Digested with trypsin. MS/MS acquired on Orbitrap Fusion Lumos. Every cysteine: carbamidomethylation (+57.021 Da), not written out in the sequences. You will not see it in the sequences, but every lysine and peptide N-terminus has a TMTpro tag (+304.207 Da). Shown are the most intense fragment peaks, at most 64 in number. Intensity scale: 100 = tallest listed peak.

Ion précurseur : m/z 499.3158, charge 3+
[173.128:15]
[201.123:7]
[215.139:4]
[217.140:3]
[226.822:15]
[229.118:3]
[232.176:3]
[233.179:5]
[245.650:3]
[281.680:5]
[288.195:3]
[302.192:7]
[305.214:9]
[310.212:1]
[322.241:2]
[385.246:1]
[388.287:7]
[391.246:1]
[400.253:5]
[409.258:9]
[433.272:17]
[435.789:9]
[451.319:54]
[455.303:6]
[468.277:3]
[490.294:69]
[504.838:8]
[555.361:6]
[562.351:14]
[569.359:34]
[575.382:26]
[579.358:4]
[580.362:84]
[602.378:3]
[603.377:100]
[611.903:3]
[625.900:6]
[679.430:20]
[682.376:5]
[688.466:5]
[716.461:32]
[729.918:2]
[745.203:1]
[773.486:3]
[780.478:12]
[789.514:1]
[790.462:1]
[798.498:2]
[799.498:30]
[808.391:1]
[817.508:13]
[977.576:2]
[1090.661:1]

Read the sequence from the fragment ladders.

The uncharged mass of the precursor at m/z 499.3158 (3+) is 1494.926 Da.

Reading from the C-terminal end, the y series starts at water plus a proton (19.018):
y1 451.319: +432.301 = K(+304.21)
y2 580.362: +129.043 = E
y3 679.430: +99.068 = V
y4 780.478: +101.048 = T
Step from the last y ion to MH+: 715.45 = an unread stretch

The b ladder begins at 1.007 (a proton) and is read from the N-terminus:
b1 433.272: +432.265 = Q with the terminal +304.21
b2 490.294: +57.022 = G
b3 603.377: +113.083 = L/I
b4 716.461: +113.084 = L/I
b5 817.508: +101.047 = T
Delta (MH+ - H2O - last b): 660.41 = an unread stretch

Match: QGLLTVEK, calculated mass 1494.927 Da. Telling L from I takes more than these masses.

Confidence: 0.99
Peaks accounted for: 451.319 y(1), 580.362 y(2), 679.430 y(3), 780.478 y(4), 433.272 b(1), 490.294 b(2), 603.377 b(3), 716.461 b(4), 817.508 b(5), 562.351 y(2)-H2O, 281.680 y(2)-H2O²⁺, 799.498 b(5)-H2O, 575.382 a(3), 688.466 a(4), 789.514 a(5), 173.128 int. TV-CO, 201.123 int. TV, 215.139 int. LT, 229.118 int. VE, 385.246 int. GLLT, 305.214 tag ion